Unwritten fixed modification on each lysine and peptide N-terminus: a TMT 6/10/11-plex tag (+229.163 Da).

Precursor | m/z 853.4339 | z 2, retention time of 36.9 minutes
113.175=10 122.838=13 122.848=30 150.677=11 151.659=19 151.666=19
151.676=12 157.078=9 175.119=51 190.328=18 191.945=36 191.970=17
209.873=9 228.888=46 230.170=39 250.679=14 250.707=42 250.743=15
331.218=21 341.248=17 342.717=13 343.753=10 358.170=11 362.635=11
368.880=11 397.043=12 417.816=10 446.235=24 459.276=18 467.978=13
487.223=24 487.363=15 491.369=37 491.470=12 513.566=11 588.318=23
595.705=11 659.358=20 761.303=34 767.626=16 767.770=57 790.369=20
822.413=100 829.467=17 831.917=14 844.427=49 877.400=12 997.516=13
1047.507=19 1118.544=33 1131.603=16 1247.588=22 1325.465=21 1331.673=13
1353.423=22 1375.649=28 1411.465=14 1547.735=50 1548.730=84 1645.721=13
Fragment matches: 175.12: y1 +R, 446.24: y4 +AAE, 790.37: y7 +SQE, 877.40: y8 +S, 1047.51: y10 +GL, 1118.54: y11 +A, 1247.59: y12 +E, 1375.65: y13 +Q, 331.22: b1 +T, 459.28: b2 +Q, 588.32: b3 +E, 659.36: b4 +A, 829.47: b6 +GL, 1331.67: b11, 358.17: y3-NH3, 844.43: p-H2O++, 230.17: intact tag
Putative peptide: TQEAGLSSQEAAER
Estimated probability: 0.99
Molecular formula: C66[13C]4H117N20[15N]O28
Bond coverage: 9 of 13
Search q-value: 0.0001
Precursor neutral mass: 1704.853 Da

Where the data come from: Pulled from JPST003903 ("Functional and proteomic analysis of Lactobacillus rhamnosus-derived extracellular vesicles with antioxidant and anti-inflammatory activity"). Organism of origin: Lacticaseibacillus rhamnosus. Conditions of this sample: strain: BS-Pro-8 (KCTC 15876BP); material: bacterial vesicles (extracellular vesicles and cell-derived vesicles, pooled); method: TMT 6-plex, nano-LC C18, Orbitrap Exploris 480; tmt channels: extracellular vesicles and cell-derived vesicles. Protein digestion was performed with trypsin. Fragmentation used: HCD.